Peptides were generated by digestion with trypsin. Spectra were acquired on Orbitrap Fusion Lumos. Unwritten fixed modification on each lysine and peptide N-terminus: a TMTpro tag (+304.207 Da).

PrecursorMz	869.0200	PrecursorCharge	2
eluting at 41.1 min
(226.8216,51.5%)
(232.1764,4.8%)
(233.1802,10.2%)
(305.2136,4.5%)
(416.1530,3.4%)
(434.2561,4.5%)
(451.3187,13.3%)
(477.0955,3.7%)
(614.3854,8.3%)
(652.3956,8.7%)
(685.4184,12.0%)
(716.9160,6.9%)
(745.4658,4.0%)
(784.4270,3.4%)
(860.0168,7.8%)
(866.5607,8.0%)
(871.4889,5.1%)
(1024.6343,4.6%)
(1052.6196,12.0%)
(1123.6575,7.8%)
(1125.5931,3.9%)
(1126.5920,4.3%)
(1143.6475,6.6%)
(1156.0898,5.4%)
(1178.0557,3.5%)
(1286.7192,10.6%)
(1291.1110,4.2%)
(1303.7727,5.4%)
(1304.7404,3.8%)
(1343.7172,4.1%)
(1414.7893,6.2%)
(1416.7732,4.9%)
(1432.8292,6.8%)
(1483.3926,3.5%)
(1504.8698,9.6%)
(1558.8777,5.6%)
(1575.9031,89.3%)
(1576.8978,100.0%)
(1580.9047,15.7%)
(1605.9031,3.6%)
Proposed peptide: EKGEAYK [0.98]
PTMs: only the fixed ones
Precursor error: -2.1 ppm
Cleavages seen: 5 of 6
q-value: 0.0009
Observed mass: 1736.025 Da
Residues the ladder does not order: G3-E4
Annotation: 451.3187 -> y1, 1052.6196 -> b4, 685.4184 -> y3, 1286.7192 -> b6, 652.3956 -> y6^2, 614.3854 -> y2, 866.5607 -> b2, 1123.6575 -> b5, 860.0168 -> precursor-H2O^2, 1303.7727 -> y6, 871.4889 -> y5, 434.2561 -> b1, 305.2136 -> cleaved tag